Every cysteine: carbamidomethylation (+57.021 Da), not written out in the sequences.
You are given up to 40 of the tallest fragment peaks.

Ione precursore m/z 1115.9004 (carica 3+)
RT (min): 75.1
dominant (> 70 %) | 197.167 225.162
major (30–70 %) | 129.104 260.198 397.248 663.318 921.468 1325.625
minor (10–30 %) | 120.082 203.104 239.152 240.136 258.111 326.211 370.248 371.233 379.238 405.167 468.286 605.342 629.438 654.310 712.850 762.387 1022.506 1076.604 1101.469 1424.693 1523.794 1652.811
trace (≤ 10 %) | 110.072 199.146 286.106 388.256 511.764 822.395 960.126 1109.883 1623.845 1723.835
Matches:
* (+26)-VVTAAHCGVTTSDVVVAGEFDQGSSSEKIQKL (confidence 0.90)
Monoisotopic mass: 3344.6558 Da | Precursor error: +7.0 ppm | Intensity explained: 83%
Peak assignments:
m/z 110.072: immonium H
m/z 120.082: immonium F
m/z 197.167: a2
m/z 199.146: int VV
m/z 203.104: int TT
m/z 225.162: b2
m/z 258.111: int AGE
m/z 260.198: y2
m/z 326.211: b3
m/z 370.248: y3-H2O
m/z 371.233: y3-NH3
m/z 379.238: b4-H2O
m/z 388.256: y3
m/z 397.248: b4
m/z 405.167: int TTSD
m/z 468.286: b5
m/z 511.764: b10 2+
m/z 605.342: b6
m/z 629.438: y5
m/z 654.310: b13-H2O 2+
m/z 663.318: b13 2+
m/z 712.850: b14 2+
m/z 762.387: b15 2+
m/z 822.395: b8
m/z 921.468: b9
m/z 1022.506: b10
m/z 1076.604: y10
m/z 1109.883: prec-H2O 3+
m/z 1325.625: b13
m/z 1424.693: b14
m/z 1652.811: y15
m/z 1723.835: y16

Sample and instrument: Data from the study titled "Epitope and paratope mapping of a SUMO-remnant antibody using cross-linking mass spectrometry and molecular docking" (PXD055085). Sample source (organism): Oryctolagus sp. 'Rabbit_OD'. The study characterises a rabbit SUMO-remnant antibody that enriches peptides carrying the NQTGG remnant. It uses de novo sequencing of the antibody after digestion with different proteases, and cross-linking of the antibody with NQTGG-containing peptides, to map the paratope and key residues in the complementarity-determining regions. Conditions of this sample: material: purified SUMO-remnant antibody; treatment: cross-linked with NQTGG peptide (DSS). enzyme=chymotrypsin.